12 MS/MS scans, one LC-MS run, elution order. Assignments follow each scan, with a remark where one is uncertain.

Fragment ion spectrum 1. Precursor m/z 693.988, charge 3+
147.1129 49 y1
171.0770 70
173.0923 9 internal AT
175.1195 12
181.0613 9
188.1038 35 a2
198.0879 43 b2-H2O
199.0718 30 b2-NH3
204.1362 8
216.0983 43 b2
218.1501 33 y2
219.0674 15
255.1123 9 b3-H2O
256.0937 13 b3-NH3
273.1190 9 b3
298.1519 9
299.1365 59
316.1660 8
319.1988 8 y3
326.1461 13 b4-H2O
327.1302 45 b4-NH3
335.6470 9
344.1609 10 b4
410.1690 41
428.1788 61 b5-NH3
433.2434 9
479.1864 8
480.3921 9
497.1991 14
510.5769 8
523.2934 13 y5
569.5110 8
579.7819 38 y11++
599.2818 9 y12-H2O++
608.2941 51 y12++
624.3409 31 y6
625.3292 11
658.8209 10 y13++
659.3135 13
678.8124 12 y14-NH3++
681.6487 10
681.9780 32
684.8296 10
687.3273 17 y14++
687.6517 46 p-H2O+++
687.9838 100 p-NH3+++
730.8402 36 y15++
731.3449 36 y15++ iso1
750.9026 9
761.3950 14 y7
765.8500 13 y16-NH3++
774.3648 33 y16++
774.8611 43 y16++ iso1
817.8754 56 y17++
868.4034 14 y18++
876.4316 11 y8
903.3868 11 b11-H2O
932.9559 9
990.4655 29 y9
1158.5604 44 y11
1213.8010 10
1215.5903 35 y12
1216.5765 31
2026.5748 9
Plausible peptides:
1. QSGATSSSGTGPANDHTFGTAK selected as M+1	confident, 99%
Matched intensity: 72%; Taxon: Nematostella vectensis; Stretches of unproven order: Q1-S2, P12-A13, F18-G19

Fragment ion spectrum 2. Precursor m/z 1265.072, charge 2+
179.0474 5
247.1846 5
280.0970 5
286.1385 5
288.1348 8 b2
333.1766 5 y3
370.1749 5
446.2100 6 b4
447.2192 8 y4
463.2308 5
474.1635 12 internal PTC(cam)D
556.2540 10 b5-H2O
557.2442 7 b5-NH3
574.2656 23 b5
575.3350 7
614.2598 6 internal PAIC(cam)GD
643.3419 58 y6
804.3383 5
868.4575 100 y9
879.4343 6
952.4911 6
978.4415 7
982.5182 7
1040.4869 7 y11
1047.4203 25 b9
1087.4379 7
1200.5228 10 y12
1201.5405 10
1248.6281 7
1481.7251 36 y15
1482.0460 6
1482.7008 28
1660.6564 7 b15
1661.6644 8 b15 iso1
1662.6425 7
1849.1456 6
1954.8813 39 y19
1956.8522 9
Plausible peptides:
1. WTGTQPTC(cam)DPAIC(cam)GDPGAPVNGEK selected as M+1	fairly confident, 90%
Matched intensity: 72%; Taxon: Nematostella vectensis; Stretches of unproven order: W1-T2, G3-T4, P6-D9, P10-I12, G14-D15, P16-A18, P19-V20, G22-K24

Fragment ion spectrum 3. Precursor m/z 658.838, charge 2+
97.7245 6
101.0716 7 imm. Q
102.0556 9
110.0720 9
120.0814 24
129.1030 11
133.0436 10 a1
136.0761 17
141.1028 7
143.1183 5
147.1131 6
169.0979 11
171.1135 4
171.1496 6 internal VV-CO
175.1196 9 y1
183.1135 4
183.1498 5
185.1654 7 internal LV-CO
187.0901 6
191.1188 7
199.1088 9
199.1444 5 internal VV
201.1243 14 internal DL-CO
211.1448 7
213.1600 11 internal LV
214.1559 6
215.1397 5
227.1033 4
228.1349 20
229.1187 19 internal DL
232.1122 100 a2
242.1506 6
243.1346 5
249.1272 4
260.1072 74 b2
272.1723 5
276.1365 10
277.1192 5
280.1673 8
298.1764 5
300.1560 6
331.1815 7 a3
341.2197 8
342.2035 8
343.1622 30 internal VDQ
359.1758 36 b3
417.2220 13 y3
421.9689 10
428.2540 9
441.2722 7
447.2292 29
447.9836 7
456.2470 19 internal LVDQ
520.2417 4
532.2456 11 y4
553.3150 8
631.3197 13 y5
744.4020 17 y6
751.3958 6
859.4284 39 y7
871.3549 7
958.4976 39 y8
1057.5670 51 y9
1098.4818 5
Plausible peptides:
1. C(cam)VVVDLVDQNR	confident, 99%
Matched intensity: 61%; Taxon: Nematostella vectensis; Termini: one end was not made by the enzyme; Stretches of unproven order: C1-V2, Q9-N10

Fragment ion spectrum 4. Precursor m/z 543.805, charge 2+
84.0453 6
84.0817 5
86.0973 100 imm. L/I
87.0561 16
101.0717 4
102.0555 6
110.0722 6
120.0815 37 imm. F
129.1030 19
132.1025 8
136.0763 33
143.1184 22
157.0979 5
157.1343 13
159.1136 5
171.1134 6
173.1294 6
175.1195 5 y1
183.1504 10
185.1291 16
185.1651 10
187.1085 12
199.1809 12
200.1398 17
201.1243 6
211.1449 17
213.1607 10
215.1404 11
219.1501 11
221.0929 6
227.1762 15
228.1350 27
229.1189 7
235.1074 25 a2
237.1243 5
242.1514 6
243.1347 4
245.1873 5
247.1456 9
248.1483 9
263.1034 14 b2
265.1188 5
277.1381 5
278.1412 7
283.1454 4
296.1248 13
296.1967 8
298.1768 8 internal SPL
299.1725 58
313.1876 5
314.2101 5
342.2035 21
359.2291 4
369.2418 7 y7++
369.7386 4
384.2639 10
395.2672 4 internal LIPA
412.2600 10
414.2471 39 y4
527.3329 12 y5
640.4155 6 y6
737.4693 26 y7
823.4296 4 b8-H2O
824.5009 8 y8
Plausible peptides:
1. DFSPLIPAAR	confident, 99%
Matched intensity: 35%; Taxon: Nematostella vectensis; Termini: one end was not made by the enzyme; Stretches of unproven order: D1-F2, P7-A9

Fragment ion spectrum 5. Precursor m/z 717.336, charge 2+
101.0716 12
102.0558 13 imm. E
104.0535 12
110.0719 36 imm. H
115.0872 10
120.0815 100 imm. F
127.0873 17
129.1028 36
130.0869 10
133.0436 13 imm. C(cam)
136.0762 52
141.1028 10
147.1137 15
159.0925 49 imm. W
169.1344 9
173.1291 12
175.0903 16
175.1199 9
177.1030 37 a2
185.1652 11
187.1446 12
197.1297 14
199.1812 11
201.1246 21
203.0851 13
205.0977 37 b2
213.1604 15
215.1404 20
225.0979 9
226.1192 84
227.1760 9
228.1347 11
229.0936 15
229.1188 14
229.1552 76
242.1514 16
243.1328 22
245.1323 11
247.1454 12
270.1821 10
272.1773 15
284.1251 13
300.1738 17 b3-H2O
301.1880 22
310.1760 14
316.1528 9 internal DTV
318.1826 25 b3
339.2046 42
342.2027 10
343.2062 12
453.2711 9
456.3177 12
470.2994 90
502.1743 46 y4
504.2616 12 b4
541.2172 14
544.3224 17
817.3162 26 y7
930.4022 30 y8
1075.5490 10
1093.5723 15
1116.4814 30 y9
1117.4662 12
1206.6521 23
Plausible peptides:
1. GFIWLDTVHC(cam)EG	leaning, 80%

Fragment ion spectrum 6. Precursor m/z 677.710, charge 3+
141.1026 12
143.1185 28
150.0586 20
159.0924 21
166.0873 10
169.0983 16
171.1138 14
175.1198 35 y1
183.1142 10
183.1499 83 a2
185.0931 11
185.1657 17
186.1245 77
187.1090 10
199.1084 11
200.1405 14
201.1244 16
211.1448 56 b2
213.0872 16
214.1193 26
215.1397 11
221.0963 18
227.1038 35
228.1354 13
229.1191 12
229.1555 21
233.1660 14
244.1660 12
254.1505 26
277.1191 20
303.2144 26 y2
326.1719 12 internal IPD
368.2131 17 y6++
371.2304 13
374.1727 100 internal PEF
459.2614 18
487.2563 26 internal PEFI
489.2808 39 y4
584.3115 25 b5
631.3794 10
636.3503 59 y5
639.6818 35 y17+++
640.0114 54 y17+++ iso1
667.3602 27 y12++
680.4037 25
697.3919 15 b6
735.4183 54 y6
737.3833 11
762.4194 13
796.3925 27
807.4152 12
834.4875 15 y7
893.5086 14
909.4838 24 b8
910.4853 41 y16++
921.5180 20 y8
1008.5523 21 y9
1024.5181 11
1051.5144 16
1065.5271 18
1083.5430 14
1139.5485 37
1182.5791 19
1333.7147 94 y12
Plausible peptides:
1. IPPEFIPDISSVVFGEKR selected as M+1	confident, 99%
Matched intensity: 53%; Taxon: Nematostella vectensis; Stretches of unproven order: P3-F5, P7-D8, G15-E16

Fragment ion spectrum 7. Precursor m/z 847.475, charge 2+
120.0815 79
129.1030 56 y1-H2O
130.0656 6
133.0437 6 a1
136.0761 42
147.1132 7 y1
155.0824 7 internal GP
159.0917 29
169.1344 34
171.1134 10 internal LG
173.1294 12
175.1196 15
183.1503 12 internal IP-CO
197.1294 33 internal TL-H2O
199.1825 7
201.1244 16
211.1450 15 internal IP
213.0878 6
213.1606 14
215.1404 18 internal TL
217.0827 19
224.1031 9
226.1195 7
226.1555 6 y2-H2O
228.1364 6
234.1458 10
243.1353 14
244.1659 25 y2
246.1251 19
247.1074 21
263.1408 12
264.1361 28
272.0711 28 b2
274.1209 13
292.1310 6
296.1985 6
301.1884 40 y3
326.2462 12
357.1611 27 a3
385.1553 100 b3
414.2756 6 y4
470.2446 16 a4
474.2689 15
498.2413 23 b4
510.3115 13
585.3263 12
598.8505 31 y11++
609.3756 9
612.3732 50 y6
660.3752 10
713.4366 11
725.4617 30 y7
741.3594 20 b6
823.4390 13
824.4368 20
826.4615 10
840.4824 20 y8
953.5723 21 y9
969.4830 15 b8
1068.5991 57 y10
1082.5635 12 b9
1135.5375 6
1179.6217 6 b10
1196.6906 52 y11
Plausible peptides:
1. C(cam)Q(-nh3)LIKDLDIPTLGPK	tentative, 40%

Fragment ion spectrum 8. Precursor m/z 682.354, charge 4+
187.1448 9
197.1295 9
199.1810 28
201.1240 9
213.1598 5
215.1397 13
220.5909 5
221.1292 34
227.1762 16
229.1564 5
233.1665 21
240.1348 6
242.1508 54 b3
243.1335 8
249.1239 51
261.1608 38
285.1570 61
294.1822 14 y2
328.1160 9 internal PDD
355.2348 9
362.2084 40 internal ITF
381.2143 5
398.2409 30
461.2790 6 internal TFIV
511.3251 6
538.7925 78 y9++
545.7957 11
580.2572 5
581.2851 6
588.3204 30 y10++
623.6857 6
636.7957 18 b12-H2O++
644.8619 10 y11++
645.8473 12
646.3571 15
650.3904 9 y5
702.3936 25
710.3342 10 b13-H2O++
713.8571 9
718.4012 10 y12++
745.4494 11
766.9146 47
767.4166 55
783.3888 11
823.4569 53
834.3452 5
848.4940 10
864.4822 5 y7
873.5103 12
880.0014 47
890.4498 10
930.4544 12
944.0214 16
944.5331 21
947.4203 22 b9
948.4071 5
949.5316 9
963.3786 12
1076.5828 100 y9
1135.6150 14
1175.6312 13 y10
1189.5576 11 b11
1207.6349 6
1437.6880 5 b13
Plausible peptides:
1. LGAFDRDGDEITFIVPDDVKDLFK selected as M+1	fairly confident, 90%
Matched intensity: 35%; Stretches of unproven order: L1-A3, F4-D9, E10-I11, P16-D17, D18-V19, K20-L22, F23-K24

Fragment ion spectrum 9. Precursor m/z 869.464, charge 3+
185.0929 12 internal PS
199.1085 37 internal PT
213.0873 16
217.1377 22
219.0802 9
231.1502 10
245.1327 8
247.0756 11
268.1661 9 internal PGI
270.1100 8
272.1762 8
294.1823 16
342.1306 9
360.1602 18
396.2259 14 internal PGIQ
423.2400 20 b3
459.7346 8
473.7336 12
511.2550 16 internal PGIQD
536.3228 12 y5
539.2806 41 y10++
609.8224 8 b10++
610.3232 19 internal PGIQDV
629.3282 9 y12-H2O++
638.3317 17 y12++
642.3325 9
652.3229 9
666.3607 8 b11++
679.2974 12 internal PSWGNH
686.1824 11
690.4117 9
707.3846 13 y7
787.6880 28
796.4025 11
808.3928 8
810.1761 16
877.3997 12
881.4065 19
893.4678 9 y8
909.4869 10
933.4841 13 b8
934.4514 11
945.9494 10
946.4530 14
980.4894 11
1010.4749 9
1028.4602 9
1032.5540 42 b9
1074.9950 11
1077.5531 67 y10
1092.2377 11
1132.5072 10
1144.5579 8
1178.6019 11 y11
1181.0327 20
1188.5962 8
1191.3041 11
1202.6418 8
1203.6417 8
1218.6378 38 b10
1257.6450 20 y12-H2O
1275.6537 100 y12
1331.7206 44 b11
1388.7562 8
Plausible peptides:
1. KFFPGIQDVWLPTPSWGNHGPIL	confident, 99%
Matched intensity: 56%; Taxon: Nematostella vectensis; Termini: one end was not made by the enzyme; Stretches of unproven order: K1-F3, P4-D8, P14-S15, G17-N18, H19-L23

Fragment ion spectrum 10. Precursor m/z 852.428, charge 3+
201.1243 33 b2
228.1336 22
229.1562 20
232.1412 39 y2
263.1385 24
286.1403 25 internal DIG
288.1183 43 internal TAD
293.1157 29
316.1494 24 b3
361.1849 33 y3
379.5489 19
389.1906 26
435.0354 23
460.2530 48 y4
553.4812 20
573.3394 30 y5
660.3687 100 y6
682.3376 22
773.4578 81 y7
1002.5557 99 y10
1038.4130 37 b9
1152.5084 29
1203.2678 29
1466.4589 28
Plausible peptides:
1. VTDYAEETEITADIGTALSLVEGR selected as M+2	fairly confident, 90%
Matched intensity: 67%; Taxon: Nematostella vectensis; Stretches of unproven order: V1-T2, Y4-E9, I10-I14, G15-A17, G23-R24

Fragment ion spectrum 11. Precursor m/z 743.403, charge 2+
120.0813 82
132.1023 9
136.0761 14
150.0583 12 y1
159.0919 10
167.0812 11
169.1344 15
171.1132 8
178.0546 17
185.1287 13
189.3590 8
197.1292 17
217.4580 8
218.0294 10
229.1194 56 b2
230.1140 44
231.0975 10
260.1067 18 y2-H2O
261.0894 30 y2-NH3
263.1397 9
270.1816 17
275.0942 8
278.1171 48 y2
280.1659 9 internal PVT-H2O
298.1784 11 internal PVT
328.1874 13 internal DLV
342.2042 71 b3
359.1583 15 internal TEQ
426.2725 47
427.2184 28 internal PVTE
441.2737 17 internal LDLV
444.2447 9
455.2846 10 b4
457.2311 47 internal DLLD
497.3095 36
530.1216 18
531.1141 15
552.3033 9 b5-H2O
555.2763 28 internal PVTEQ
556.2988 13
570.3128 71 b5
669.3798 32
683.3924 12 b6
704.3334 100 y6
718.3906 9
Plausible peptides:
1. IDLLDLVPVTEQM	confident, 99%
Matched intensity: 55%; Taxon: Nematostella vectensis; Termini: one end was not made by the enzyme; Stretches of unproven order: I1-D2, P8-E11

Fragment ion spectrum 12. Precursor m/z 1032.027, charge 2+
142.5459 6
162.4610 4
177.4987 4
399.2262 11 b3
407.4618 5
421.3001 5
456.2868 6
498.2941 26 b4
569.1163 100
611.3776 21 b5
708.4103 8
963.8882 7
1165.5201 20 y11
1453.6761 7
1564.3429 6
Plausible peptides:
1. (carb)-IIEVISSIADGSEALDMTR	tentative, 40%

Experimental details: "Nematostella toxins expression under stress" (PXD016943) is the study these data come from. Sample origin: Nematostella vectensis. Sample conditions: material: whole polyps (3 females pooled); strain: North Carolina population; treatment: control (20 °C, normal conditions). Digestion of the proteins employed trypsin. Mass spectrometer: Q Exactive. Fragmentation method: HCD.